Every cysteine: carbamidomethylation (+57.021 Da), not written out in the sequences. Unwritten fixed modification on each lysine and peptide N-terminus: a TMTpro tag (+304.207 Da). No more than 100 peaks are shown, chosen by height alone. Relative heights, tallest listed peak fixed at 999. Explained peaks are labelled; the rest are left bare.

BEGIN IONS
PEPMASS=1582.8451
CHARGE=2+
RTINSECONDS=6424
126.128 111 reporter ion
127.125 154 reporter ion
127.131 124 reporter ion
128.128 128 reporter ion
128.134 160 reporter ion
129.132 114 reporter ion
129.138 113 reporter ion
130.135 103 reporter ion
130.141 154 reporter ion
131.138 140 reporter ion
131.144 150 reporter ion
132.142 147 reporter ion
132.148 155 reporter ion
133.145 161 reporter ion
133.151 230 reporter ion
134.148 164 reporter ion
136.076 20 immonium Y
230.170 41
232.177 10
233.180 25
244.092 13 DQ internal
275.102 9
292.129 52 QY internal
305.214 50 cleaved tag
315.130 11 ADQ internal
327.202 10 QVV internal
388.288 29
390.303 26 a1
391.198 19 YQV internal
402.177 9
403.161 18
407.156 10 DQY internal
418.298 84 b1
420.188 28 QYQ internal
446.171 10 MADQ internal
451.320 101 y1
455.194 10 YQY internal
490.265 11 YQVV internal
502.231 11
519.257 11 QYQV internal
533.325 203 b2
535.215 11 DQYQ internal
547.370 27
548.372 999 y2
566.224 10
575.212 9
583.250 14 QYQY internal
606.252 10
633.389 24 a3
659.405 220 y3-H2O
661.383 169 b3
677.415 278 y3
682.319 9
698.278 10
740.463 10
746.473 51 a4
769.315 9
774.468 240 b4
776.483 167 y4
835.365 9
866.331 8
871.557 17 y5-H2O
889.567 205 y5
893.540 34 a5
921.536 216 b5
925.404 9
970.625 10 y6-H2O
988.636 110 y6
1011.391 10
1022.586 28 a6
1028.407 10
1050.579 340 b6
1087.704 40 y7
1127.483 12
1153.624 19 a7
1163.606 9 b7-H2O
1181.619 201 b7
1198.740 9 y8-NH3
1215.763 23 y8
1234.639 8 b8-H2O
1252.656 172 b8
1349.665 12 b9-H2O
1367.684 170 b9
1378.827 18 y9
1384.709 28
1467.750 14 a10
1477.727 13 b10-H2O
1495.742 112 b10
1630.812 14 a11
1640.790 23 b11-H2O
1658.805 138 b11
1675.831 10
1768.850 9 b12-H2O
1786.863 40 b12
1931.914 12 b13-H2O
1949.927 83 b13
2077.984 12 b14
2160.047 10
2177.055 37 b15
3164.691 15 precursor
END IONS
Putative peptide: LDQLFEMADQYQYQVVLVEPK
Conf.: 99%
Modified residues: only the fixed ones; Theoretical neutral mass: 3163.6761 Da; Taxon: Rattus norvegicus

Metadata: Sample organism: Rattus norvegicus. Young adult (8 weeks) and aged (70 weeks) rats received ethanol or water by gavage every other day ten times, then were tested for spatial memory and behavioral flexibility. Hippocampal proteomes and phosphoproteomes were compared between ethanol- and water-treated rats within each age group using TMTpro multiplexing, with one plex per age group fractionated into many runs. Proteolysis was carried out with trypsin. Data acquired on Q Exactive HF.